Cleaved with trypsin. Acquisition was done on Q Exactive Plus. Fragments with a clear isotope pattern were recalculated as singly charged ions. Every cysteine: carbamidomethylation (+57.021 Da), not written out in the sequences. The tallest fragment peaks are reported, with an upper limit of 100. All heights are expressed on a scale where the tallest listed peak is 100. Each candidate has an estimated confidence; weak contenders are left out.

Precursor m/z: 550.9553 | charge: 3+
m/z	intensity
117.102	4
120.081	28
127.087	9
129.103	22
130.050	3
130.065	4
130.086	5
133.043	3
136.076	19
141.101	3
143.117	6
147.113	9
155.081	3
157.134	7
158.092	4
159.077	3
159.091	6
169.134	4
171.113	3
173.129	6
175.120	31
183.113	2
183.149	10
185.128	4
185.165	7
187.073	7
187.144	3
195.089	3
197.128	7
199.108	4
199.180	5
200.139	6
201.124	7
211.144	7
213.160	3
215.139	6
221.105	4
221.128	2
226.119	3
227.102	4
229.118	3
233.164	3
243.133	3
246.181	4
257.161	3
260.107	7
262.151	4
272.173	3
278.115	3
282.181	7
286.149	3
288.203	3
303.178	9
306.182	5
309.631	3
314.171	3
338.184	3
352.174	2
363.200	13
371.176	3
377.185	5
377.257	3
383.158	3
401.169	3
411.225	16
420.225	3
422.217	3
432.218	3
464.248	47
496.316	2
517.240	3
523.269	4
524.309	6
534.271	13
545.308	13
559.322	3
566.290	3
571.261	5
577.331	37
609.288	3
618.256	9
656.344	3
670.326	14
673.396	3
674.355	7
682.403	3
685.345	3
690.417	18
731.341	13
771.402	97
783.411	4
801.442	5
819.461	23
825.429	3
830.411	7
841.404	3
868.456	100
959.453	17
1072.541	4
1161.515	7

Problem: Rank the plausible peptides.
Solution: VCPLAELPPEIEQR
Probability correct: 99%

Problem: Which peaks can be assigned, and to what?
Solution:
y7	868.456
y6	771.402
y1	175.120
internal-PLAE	411.225
b6	670.326
y4	545.308
y2	303.178
internal-PLA	282.181
b2	260.107
y5	674.355
internal-PLAEL	524.309
b7	783.411
y1-NH3	158.092
b5-H2O	523.269
y3	432.218
internal-CPL	371.176
y2-NH3	286.149
internal-LAE	314.171
immonium C(cam)	133.043
y5-H2O	656.344

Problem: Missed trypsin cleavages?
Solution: None.